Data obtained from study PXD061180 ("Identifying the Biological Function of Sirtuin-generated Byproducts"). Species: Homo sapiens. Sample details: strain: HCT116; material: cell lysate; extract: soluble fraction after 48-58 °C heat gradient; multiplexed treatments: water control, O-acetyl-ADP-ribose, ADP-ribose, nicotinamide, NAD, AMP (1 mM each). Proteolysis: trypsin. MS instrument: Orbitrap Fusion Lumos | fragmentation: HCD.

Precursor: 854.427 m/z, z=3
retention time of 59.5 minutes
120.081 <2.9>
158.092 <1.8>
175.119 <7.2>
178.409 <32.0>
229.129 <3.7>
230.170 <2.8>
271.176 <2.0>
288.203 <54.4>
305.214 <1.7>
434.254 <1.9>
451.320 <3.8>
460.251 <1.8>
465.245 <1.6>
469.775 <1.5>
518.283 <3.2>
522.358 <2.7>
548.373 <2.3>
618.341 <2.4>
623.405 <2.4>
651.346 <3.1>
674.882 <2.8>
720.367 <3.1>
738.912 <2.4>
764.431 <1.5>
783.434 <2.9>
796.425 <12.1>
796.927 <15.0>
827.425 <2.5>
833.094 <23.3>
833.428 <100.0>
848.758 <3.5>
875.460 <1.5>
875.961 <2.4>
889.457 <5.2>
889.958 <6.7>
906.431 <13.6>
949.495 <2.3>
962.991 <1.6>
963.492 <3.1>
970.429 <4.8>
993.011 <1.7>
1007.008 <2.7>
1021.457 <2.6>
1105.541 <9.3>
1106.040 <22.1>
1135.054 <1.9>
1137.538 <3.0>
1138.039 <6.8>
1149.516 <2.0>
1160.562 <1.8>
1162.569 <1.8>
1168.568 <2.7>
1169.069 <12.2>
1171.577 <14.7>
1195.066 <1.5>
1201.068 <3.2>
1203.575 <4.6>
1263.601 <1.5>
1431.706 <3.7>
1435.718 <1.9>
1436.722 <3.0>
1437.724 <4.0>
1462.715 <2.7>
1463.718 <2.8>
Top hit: (+304.21)-C(+57.02)SVIRDSLLQDGEFSM(+15.99)DLR [99%]
Chemical formula: C101[13C]7H178N28[15N]2O37S2 | Theoretical neutral mass: 2560.2586 Da | Share of listed intensity explained: 43% | Observed mass: 2560.259 Da
Ions assigned:
120.081 <2.9> "immonium F"
158.092 <1.8> "y1-NH3"
175.119 <7.2> "y1"
178.409 <32.0> "none"
229.129 <3.7> "none"
230.170 <2.8> "none"
271.176 <2.0> "y2-NH3"
288.203 <54.4> "y2"
305.214 <1.7> "cleaved tag"
434.254 <1.9> "none"
451.320 <3.8> "none"
460.251 <1.8> "none"
465.245 <1.6> "b1"
469.775 <1.5> "none"
518.283 <3.2> "b6²⁺"
522.358 <2.7> "none"
548.373 <2.3> "none"
618.341 <2.4> "b8²⁺"
623.405 <2.4> "none"
651.346 <3.1> "b3"
674.882 <2.8> "b9²⁺"
720.367 <3.1> "y6-CH4SO"
738.912 <2.4> "b10²⁺"
764.431 <1.5> "b4"
783.434 <2.9> "none"
796.425 <12.1> "b11²⁺"
796.927 <15.0> "b11²⁺ M+1"
827.425 <2.5> "none"
833.094 <23.3> "p-CH4SO³⁺"
833.428 <100.0> "none"
848.758 <3.5> "p-NH3³⁺"
875.460 <1.5> "none"
875.961 <2.4> "none"
889.457 <5.2> "b13²⁺"
889.958 <6.7> "b13²⁺ M+1"
906.431 <13.6> "y8-CH4SO"
949.495 <2.3> "none"
962.991 <1.6> "b14²⁺"
963.492 <3.1> "b14²⁺ M+1"
970.429 <4.8> "y8"
993.011 <1.7> "none"
1007.008 <2.7> "none"
1021.457 <2.6> "y9-CH4SO"
1105.541 <9.3> "none"
1106.040 <22.1> "none"
1135.054 <1.9> "none"
1137.538 <3.0> "b17²⁺"
1138.039 <6.8> "b17²⁺ M+1"
1149.516 <2.0> "y10-CH4SO"
1160.562 <1.8> "none"
1162.569 <1.8> "none"
1168.568 <2.7> "none"
1169.069 <12.2> "none"
1171.577 <14.7> "none"
1195.066 <1.5> "none"
1201.068 <3.2> "none"
1203.575 <4.6> "none"
1263.601 <1.5> "none"
1431.706 <3.7> "none"
1435.718 <1.9> "none"
1436.722 <3.0> "none"
1437.724 <4.0> "none"
1462.715 <2.7> "y13-CH4SO"
1463.718 <2.8> "y13-CH4SO M+1"